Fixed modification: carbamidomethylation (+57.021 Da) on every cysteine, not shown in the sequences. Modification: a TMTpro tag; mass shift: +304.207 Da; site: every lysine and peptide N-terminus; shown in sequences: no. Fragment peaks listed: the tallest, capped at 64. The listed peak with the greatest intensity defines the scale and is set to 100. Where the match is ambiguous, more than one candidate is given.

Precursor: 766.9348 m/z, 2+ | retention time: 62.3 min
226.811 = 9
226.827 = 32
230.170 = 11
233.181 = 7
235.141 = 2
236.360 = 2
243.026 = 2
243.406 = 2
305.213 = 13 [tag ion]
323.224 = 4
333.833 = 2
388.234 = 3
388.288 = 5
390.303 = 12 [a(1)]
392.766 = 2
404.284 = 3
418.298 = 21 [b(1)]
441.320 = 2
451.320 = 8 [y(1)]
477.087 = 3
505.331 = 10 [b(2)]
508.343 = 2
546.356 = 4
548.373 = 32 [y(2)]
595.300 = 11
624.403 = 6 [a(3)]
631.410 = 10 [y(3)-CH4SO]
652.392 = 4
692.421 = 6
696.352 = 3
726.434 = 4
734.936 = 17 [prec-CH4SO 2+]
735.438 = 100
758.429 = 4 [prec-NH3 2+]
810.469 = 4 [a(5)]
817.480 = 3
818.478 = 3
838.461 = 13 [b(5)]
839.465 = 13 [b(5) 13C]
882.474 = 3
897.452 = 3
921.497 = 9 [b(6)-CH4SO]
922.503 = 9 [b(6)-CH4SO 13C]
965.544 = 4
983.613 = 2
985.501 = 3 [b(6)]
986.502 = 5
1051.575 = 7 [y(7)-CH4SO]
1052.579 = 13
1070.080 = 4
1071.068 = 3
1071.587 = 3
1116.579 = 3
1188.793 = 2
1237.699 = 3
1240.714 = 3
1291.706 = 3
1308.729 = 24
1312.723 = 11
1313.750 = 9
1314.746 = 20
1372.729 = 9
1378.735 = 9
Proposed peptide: ISFGEM[Oxidation]PK, confident
Calculated mass: 1531.8565 Da | Precursor error: -1.0 ppm | Intensity explained: 34% | Cleavages seen: 5 of 7 | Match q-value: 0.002 | Neutral mass: 1531.855 Da | Stretches of unproven order: F3-E5

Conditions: Protease for the digest: trypsin. Run on Orbitrap Fusion Lumos.